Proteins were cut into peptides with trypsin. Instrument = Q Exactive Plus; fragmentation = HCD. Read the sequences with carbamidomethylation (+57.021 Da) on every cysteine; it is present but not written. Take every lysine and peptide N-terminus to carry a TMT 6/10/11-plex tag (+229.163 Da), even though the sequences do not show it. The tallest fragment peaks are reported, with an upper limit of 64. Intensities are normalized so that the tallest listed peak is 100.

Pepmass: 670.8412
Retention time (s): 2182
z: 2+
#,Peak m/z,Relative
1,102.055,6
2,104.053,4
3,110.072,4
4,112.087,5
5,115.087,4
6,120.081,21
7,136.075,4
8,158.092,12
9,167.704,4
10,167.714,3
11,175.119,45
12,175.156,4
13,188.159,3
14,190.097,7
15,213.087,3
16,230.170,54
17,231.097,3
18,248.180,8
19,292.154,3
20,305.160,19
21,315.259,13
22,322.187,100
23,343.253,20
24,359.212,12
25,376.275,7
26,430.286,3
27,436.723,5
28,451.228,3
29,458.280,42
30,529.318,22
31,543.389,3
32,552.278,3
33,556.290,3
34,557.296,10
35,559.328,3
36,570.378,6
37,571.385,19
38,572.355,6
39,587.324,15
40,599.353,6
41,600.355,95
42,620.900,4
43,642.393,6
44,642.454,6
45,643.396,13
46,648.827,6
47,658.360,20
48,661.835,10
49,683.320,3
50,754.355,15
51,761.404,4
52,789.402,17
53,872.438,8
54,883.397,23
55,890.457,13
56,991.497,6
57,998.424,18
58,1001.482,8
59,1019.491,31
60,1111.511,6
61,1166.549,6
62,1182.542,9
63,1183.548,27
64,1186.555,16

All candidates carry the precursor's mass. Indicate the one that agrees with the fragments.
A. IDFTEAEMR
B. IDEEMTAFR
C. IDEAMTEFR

C, IDEAMTEFR. Counting the matched b and y ions gives 6 for A, 10 for B and 16 for C.

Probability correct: 99%
Identified fragments:
  102.06 imm E
  104.05 imm M
  112.09 imm R-NH3
  120.08 imm F
  158.09 y1-NH3
  175.12 y1
  213.09 int TE-H2O
  230.17 intact tag
  231.10 int TE
  305.16 y2-NH3
  315.26 a1
  322.19 y2
  343.25 b1
  430.29 a2
  451.23 y3
  458.28 b2
  552.28 y4
  559.33 a3
  587.32 b3
  658.36 b4
  661.84 prec-H2O++
  683.32 y5
  754.36 y6
  761.40 a5
  789.40 b5
  872.44 b6-H2O
  883.40 y7
  890.46 b6
  991.50 a7
  998.42 y8
  1001.48 b7-H2O
  1019.49 b7
  1166.55 b8